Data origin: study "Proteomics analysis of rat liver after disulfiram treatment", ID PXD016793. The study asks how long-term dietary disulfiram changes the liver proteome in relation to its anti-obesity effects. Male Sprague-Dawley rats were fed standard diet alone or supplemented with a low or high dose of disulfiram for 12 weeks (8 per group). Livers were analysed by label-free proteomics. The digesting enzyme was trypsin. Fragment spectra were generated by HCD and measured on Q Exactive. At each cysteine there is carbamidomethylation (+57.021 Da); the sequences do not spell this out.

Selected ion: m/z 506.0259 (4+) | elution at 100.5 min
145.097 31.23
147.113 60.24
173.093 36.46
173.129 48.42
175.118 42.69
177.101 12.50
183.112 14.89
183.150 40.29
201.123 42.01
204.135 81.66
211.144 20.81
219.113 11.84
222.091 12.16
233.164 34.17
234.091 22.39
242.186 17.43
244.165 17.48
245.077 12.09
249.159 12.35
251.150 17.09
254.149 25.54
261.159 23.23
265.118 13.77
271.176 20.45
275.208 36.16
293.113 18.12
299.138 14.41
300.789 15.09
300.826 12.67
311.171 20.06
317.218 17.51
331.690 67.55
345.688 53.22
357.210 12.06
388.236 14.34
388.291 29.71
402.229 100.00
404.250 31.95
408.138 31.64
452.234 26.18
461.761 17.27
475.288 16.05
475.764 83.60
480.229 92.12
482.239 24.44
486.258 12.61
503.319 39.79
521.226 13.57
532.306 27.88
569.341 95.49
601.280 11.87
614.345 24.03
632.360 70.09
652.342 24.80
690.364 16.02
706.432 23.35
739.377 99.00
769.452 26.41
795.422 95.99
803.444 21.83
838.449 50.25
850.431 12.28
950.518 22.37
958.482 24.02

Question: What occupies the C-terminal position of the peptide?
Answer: K, that is, lysine.

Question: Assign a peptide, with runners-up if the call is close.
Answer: REGHPILFLYYEDLKK, high

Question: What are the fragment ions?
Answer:
y1	147.113
y2	275.208
b6^2	345.688
int DLK	357.210
y3	388.291
b7^2	402.229
int YED	408.138
a4	452.234
b8^2	475.764
b4	480.229
int EDLK	486.258
y4	503.319
int YEDL	521.226
b9^2	532.306
y5-H2O	614.345
y5	632.360
b6	690.364
y6	795.422
b7	803.444
b8	950.518
y7	958.482

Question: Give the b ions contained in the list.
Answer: b4, b6, b7, b8 and b9.

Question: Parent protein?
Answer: Sulfotransferase 1B1 (Sult1b1, P52847), residues 184 to 199.